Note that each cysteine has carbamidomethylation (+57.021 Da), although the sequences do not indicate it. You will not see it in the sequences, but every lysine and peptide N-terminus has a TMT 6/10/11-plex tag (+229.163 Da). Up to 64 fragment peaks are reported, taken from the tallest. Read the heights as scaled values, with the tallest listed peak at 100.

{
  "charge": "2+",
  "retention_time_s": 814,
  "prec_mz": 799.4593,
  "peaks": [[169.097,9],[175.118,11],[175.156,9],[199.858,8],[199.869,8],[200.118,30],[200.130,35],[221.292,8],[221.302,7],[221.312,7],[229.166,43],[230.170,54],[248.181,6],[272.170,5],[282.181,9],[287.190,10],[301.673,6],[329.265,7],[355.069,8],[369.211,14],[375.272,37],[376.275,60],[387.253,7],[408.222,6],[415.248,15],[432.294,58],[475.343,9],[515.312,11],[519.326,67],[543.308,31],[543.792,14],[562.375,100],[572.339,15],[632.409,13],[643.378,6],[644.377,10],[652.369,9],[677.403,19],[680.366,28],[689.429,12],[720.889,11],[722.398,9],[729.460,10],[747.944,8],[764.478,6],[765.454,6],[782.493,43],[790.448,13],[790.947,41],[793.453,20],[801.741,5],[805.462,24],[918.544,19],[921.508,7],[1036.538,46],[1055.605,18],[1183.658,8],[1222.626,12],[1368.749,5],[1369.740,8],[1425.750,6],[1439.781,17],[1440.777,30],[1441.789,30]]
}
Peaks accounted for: y1 376.275; y2 475.343; y3 562.375; y4 677.403; y5 805.462; y6 918.544; y7 1055.605; y8 1183.658; b1 287.190; b2 415.248; b3 543.308; b4 680.366; b5 793.453; b6 921.508; b7 1036.538; b9 1222.626; a2 387.253; a3 515.312; a4 652.369; a5 765.454; parent-H2O++ 790.448; parent-NH3++ 790.947; whole tag 230.170
Peptide call: GQQHLQDSVK
Confidence: very strong
Modified residues: only the fixed ones
Precursor error: +3.2 ppm
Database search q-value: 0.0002
Neutral mass: 1596.904 Da

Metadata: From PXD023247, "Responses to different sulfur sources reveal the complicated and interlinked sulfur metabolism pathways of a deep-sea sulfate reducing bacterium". The specimen is from Oceanidesulfovibrio marinus. Cleavage enzyme: trypsin. The peptide ions were fragmented by HCD; the mass spectrometer was Q Exactive Plus.